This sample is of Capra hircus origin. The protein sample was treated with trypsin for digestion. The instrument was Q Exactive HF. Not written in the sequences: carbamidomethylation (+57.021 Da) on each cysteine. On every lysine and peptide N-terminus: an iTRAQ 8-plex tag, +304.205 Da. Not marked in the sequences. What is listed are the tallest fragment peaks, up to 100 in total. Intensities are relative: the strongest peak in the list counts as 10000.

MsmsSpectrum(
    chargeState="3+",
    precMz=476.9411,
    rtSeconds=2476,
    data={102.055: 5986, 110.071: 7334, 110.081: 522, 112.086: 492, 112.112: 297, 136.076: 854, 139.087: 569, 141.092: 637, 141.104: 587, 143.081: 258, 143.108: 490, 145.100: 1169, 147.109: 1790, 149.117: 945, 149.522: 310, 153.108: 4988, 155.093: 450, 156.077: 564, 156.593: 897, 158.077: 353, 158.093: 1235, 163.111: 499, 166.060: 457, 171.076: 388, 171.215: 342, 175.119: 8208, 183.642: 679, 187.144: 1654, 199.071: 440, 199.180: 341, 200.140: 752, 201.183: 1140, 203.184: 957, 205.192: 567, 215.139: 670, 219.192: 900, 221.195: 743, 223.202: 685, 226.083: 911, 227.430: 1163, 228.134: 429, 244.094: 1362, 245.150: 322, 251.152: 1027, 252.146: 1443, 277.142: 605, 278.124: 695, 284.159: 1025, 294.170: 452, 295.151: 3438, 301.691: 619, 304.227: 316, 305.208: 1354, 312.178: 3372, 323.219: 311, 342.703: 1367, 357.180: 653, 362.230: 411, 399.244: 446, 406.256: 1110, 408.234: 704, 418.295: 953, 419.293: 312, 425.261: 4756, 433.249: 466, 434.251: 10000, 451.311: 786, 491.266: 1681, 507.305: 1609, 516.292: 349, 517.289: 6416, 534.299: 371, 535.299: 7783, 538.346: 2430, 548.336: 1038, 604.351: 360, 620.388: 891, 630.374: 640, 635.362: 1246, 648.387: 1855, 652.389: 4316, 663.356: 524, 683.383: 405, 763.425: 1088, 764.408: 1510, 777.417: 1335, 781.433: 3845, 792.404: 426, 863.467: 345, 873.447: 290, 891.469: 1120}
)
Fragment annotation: 175.12 (y(1) +R), 312.18 (y(2) +H), 156.59 (y(2)++), 425.26 (y(3) +L), 538.35 (y(4) +L), 652.39 (y(5) +N), 781.43 (y(6) +E), 434.25 (b(1) +E), 535.30 (b(2) +T), 648.39 (b(3) +I), 891.47 (b(5) +EN), 158.09 (y(1)-NH3), 295.15 (y(2)-NH3), 408.23 (y(3)-NH3), 635.36 (y(5)-NH3), 763.43 (y(6)-H2O), 764.41 (y(6)-NH3), 517.29 (b(2)-H2O), 630.37 (b(3)-H2O), 406.26 (a(1)), 507.31 (a(2)), 620.39 (a(3)), 187.14 (internal TI-CO), 200.14 (internal NL-CO), 215.14 (internal TI), 226.08 (internal EN-H2O), 228.13 (internal NL), 244.09 (internal EN), 251.15 (internal LH), 357.18 (internal IEN), 102.06 (imm. E), 110.07 (imm. H), 112.09 (imm. R-NH3)
Rank 1: ETIENLLHR
Estimated confidence: very high
Modifications: only the fixed ones
Chemical formula: C55[13C]7H105N18[15N]O19
Intensity explained: 68%
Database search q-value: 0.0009
Precursor neutral mass: 1427.801 Da